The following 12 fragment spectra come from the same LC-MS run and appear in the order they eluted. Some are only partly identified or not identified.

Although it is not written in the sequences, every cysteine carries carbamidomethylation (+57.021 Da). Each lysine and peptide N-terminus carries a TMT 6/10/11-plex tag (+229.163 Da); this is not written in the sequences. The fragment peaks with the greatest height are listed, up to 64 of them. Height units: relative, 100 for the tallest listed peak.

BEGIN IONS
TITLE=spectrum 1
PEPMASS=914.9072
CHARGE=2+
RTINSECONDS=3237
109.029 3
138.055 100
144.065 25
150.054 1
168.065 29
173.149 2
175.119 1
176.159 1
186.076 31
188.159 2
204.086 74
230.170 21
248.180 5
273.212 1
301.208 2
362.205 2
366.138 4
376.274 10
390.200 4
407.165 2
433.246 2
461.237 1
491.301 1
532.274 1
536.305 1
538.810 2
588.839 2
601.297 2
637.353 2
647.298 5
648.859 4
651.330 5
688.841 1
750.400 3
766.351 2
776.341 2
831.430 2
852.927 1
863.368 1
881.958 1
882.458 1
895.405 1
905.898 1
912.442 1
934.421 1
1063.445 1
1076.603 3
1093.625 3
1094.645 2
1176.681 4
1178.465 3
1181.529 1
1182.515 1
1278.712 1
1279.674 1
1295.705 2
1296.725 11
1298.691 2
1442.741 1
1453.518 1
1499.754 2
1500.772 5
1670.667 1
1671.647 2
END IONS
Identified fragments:
376.27,y1
491.30,y2
651.33,y3
766.35,y4
895.41,y5
1182.52,y8
390.20,b1
461.24,b2
532.27,b3
647.30,b4
776.34,b5
863.37,b6
934.42,b7
1063.45,b8
1178.47,b9
1453.52,b11
362.21,a1
433.25,a2
905.90,precursor-H2O²⁺
230.17,whole tag
Potential peptides: {"CAADESAEN[+0.9840]CDK": "good"}
Chemical formula: C66[13C]8H119N17[15N]2O30S2
Neutral mass: 1827.800 Da

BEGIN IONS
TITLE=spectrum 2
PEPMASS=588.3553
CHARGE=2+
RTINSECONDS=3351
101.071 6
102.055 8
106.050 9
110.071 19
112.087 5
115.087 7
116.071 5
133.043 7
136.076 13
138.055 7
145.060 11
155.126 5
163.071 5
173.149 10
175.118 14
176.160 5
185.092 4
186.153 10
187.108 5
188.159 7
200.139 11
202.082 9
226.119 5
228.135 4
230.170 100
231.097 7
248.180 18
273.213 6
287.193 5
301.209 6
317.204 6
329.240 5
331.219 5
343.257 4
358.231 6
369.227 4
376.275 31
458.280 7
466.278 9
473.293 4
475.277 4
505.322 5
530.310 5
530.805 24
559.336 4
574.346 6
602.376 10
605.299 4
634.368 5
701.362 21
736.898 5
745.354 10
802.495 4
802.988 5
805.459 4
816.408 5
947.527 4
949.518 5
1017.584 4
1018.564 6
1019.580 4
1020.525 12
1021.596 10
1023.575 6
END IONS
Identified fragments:
376.28,y1
505.32,y2
602.38,y3
802.50,y5
287.19,b1
475.28,b3
574.35,b4
102.06,immonium E
230.17,whole tag
Potential peptides: {"GSTVPEK": "fair"}
Neutral mass: 1174.696 Da

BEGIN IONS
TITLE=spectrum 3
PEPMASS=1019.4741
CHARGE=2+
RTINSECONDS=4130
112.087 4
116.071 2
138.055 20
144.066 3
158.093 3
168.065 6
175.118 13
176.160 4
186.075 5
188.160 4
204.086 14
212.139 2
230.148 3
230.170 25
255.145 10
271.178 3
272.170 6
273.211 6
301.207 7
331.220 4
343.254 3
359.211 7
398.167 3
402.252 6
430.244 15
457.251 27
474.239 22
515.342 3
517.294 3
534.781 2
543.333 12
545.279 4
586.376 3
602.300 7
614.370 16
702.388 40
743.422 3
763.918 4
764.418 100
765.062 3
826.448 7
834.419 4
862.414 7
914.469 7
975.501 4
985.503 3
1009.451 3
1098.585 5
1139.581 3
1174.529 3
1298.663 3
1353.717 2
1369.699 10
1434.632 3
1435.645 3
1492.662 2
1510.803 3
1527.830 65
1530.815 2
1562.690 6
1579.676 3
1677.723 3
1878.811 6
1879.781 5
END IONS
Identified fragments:
175.12,y1
272.17,y2
457.25,y4
1174.53,y11
1434.63,y13
1562.69,y15
1677.72,y16
359.21,b1
474.24,b2
545.28,b3
602.30,b4
862.41,b6
975.50,b7
1579.68,b13
158.09,y1-NH3
255.15,y2-NH3
331.22,a1
834.42,a6
1009.45,precursor-H2O²⁺
398.17,int. DGQP
112.09,immonium R-NH3
230.17,whole tag
1435.65,y13 13C
Potential peptides: {"EDAGPYLCGANSDGQPR selected as M+2": "firm"}
Chemical formula: C81[13C]4H131N24[15N]O31S
Neutral mass: 2036.934 Da (M+2 peak)

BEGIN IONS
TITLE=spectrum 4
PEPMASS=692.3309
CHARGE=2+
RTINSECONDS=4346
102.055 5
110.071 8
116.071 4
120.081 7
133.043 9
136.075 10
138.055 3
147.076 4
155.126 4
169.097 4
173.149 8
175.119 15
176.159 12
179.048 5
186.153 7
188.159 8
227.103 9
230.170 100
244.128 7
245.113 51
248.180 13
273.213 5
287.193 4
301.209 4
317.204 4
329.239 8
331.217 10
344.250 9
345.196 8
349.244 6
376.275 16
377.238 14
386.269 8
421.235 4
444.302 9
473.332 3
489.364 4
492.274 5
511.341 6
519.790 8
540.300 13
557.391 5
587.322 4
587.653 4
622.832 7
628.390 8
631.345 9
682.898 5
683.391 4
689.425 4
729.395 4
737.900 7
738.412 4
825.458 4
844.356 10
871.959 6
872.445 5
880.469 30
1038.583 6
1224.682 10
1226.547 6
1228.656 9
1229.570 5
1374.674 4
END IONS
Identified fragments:
175.12,y1
844.36,y7
377.24,b1
540.30,b2
349.24,a1
102.06,immonium E
120.08,immonium F
133.04,immonium C(cam)
136.08,immonium Y
230.17,whole tag
Potential peptides: {"FYPGPECER": "speculative"}
Neutral mass: 1382.647 Da

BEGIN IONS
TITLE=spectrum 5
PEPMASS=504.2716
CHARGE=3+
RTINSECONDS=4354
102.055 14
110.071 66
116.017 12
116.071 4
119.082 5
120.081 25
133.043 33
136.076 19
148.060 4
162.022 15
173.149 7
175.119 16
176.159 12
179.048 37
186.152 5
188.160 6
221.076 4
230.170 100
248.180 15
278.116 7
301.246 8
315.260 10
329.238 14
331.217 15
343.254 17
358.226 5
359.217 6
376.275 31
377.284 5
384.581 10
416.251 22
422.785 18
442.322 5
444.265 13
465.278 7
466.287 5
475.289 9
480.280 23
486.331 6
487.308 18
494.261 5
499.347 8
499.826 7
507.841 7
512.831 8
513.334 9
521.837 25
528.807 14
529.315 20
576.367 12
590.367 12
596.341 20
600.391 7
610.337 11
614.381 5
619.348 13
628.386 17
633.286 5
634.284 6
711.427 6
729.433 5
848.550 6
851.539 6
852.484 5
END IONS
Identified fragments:
179.05,y1
416.25,b3²⁺
480.28,b5²⁺
528.81,b6²⁺
610.34,b7²⁺
102.06,immonium E
133.04,immonium C(cam)
136.08,immonium Y
230.17,whole tag
Potential peptides: {"KEDAGPYLC": "fair"}
Neutral mass: 1509.793 Da

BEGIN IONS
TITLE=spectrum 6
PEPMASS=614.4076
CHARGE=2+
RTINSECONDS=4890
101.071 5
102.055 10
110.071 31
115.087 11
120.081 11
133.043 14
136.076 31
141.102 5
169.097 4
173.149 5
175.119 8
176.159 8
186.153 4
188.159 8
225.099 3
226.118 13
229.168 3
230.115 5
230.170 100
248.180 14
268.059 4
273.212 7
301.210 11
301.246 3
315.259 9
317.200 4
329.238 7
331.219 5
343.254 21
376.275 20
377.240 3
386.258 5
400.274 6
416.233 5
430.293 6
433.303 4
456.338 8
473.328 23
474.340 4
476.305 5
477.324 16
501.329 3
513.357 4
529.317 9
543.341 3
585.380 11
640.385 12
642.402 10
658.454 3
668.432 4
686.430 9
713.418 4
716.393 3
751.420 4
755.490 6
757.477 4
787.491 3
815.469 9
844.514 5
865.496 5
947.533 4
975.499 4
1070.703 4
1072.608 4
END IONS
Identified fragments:
376.28,y1
473.33,y2
343.25,b1
456.34,b2
585.38,b3
642.40,b4
755.49,b5
315.26,a1
102.06,immonium E
230.17,whole tag
Potential peptides: {"LIEGLPK": "tentative", "AVEIIPK": "speculative"}
Different peptides fit this precursor.
Neutral mass: 1226.801 Da

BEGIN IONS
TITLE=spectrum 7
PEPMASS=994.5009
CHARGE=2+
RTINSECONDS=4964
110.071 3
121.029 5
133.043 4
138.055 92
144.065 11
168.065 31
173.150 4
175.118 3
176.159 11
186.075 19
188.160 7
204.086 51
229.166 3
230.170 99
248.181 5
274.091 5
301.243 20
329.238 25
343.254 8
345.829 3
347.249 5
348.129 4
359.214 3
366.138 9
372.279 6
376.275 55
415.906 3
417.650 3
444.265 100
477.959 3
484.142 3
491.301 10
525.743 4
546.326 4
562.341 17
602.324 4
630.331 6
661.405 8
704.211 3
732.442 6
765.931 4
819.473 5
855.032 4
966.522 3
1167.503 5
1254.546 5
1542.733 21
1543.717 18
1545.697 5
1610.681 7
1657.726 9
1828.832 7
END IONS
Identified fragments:
376.28,y1
491.30,y2
562.34,y3
661.41,y4
732.44,y5
819.47,y6
1542.73,y12
329.24,b1
444.27,b2
630.33,b4
1167.50,b8
1254.55,b9
301.24,a1
133.04,immonium C(cam)
230.17,whole tag
Potential peptides: {"VN[+0.9840]GECTEFSAVADK selected as M+2": "good"}
Chemical formula: C79[13C]8H138N18[15N]2O30S
Neutral mass: 1986.987 Da (M+2 peak)

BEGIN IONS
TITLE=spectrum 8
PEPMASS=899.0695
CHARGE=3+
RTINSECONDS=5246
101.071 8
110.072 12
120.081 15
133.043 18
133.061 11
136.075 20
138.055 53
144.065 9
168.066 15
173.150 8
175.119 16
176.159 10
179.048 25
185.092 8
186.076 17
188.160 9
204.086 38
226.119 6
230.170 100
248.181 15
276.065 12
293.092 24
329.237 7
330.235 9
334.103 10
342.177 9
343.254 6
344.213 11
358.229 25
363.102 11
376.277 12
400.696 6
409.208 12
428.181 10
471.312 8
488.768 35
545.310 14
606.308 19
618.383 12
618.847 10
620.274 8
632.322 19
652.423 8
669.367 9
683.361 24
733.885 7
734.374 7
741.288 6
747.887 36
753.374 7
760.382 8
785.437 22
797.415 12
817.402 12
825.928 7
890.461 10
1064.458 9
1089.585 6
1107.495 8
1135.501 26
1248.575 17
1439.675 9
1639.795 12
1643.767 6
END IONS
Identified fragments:
179.05,y1
293.09,y2
632.32,b3
760.38,b4
817.40,b5
1064.46,b7
1135.50,b8
1248.58,b9
276.07,y2-NH3
101.07,immonium Q
133.04,immonium C(cam)
230.17,whole tag
Potential peptides: {"WTDQGCSALPSQDEGSGQAVVNC": "good"}
Chemical formula: C107[13C]4H172N31[15N]O42S2
Neutral mass: 2694.187 Da
Cleavage: one end was not made by the enzyme

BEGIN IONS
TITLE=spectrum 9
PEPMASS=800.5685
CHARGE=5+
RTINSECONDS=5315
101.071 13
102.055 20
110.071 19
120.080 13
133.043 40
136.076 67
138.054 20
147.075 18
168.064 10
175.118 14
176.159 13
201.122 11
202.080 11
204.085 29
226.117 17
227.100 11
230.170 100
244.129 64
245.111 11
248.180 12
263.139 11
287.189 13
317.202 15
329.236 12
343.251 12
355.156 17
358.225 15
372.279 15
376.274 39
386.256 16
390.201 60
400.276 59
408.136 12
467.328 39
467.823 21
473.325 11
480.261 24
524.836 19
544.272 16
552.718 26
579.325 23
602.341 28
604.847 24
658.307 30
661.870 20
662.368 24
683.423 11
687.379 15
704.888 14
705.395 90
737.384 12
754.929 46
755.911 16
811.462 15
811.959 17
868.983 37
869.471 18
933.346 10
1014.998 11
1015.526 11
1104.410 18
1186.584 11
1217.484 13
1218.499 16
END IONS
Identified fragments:
376.27,y1
467.33,y4²⁺
524.84,y5²⁺
604.85,y6²⁺
661.87,y7²⁺
705.40,y8²⁺
754.93,y9²⁺
811.46,y10²⁺
868.98,y11²⁺
390.20,b1
544.27,b3
658.31,b4
408.14,int. YED
102.06,immonium E
133.04,immonium C(cam)
136.08,immonium Y
230.17,whole tag
662.37,y7²⁺ 13C
811.96,y10²⁺ 13C
Potential peptides: {"CPGNCDNGLCTNSCEYEDLVSNCDSLKK selected as M+2": "tentative", "CPGNCDN[+0.9840]GLCTNSCEYEDLVSNCDSLKK selected as M+1": "speculative", "CPGNCDNGLCTNSCEYEDLVSN[+0.9840]CDSLKK selected as M+1": "speculative"}
The extra dalton could be deamidation or an isotope peak.
Neutral mass: 3997.806 Da (M+2 peak)

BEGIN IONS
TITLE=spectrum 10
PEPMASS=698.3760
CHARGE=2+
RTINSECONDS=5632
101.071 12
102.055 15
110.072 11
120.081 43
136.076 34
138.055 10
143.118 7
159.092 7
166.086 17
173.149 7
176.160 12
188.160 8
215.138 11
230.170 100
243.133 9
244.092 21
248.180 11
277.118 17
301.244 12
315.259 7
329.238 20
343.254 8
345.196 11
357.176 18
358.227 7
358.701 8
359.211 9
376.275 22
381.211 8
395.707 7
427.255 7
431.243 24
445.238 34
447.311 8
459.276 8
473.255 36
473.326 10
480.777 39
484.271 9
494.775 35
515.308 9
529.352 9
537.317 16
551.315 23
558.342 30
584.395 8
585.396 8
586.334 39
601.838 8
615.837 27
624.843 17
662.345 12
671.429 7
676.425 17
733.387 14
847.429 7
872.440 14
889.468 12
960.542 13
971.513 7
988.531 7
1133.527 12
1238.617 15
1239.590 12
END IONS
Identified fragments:
166.09,y1
345.20,b1
381.21,b4²⁺
889.47,b5
445.24,b5²⁺
988.53,b6
494.78,b6²⁺
551.32,b7²⁺
615.84,b8²⁺
277.12,y2-H2O
484.27,b2-NH3
872.44,b5-NH3
971.51,b6-NH3
960.54,a6
101.07,immonium Q
102.06,immonium E
120.08,immonium F
136.08,immonium Y
230.17,whole tag
Potential peptides: {"DRPYQVLEF": "firm"}
Chemical formula: C62[13C]4H99N14[15N]O18
Neutral mass: 1394.737 Da
Cleavage: one end was not made by the enzyme

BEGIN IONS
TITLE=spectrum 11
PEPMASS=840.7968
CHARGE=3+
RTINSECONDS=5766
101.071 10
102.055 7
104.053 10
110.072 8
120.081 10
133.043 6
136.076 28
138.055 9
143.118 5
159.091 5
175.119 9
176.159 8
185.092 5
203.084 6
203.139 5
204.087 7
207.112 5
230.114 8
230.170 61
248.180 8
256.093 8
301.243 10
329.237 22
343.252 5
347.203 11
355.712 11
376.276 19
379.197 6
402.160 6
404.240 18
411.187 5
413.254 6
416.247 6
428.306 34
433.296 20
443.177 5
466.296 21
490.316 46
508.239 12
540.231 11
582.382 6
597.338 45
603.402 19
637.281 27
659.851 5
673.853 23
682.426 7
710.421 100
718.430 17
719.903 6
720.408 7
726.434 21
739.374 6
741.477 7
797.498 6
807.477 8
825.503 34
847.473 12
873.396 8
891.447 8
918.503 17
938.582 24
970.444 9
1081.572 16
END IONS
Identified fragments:
376.28,y1
433.30,y2
490.32,y3
603.40,y4
718.43,y5
847.47,y6
918.50,y7
1081.57,y8
329.24,b1
428.31,b2
582.38,b4
726.43,b6
825.50,b7
938.58,b8
301.24,a1
402.16,int. N[+0.9840]GTQ
101.07,immonium Q
102.06,immonium E
136.08,immonium Y
230.17,whole tag
Potential peptides: {"VVPGSGVLN[+0.9840]GTQVYAEDLGGK selected as M+1": "good"}
Chemical formula: C106[13C]8H185N25[15N]2O36
Neutral mass: 2519.369 Da (M+1 peak)

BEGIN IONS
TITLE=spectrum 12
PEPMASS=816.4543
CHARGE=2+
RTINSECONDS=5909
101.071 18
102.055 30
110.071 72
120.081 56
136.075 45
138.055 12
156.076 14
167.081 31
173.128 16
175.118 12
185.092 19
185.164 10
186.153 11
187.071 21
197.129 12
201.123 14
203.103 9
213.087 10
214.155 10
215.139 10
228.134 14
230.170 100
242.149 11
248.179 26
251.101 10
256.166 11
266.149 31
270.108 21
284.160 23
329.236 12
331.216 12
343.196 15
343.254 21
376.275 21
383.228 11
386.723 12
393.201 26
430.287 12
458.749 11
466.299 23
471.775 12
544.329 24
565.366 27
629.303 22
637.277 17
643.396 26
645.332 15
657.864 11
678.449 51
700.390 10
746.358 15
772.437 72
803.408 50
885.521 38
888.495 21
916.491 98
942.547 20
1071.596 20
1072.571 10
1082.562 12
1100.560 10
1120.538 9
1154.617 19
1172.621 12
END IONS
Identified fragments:
331.22,b1
430.29,b2
544.33,b3
643.40,b4
772.44,b5
885.52,b6
942.55,b7
1071.60,b8
1172.62,b9
102.06,y1-H2O
215.14,y2-H2O
343.20,y3-H2O
1154.62,b9-H2O
101.07,immonium Q
230.17,whole tag
Potential peptides: {"TVNVELGETVQLT": "firm"}
Chemical formula: C68[13C]4H123N16[15N]O25
Neutral mass: 1630.894 Da
Cleavage: one end was not made by the enzyme

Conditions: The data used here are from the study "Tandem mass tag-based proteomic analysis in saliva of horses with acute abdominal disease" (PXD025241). Organism: Equus caballus. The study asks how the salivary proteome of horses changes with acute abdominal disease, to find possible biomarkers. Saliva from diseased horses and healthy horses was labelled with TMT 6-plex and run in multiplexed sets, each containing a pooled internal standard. The sample: material: saliva; mixed conditions: acute abdominal disease and healthy horses with pooled internal standard. Cleaved with trypsin. MS instrument: Q Exactive Plus.